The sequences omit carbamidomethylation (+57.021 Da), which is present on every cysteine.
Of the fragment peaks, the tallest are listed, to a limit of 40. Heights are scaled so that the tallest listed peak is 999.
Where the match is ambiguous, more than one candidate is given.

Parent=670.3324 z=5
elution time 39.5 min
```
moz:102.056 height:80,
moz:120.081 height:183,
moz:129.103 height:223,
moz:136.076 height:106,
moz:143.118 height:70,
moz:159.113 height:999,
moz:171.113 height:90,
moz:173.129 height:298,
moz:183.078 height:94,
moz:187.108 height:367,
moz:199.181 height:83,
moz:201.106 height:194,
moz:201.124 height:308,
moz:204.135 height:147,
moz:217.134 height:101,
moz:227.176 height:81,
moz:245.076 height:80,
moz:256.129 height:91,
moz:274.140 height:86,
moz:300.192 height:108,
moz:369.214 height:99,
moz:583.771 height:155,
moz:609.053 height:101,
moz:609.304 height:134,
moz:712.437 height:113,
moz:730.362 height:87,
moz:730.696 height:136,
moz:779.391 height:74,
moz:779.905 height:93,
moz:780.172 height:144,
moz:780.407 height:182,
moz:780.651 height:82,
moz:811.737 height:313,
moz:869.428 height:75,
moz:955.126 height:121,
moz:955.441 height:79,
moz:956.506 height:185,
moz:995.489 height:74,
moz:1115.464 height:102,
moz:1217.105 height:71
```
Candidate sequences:
* SVSLVADENPFAQGALKSEDCFILDHGKDGK [0.60]
Measured neutral mass: 3346.626 Da
Fragment ions:
* 102.056 = imm. E
* 120.081 = imm. F
* 129.103 = y1-H2O
* 143.118 = VA-CO internal
* 159.113 = a2
* 171.113 = VA internal
* 173.129 = SL-CO internal
* 187.108 = b2
* 199.181 = IL-CO internal
* 201.124 = SL internal
* 204.135 = y2
* 227.176 = IL internal
* 245.076 = DE internal
* 256.129 = b3-H2O
* 274.140 = b3
* 300.192 = VSL internal
* 369.214 = b4-H2O
* 730.362 = y20 3+
* 730.696 = y20 3+ M+1
* 779.391 = y21 3+
* 811.737 = y22 3+
* 995.489 = y18 2+
* 1217.105 = y22 2+

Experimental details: Species of origin: Homo sapiens. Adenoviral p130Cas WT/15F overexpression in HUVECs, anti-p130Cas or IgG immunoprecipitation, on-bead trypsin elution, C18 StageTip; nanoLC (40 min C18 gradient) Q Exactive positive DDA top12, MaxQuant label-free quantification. Sample details: strain: HUVEC; material: endothelial cell lysate immunoprecipitate; treatment: VEGF; time: 60 min; method: nanoLC-MS/MS Q Exactive, label-free DDA. The technique used to fragment the peptides was HCD.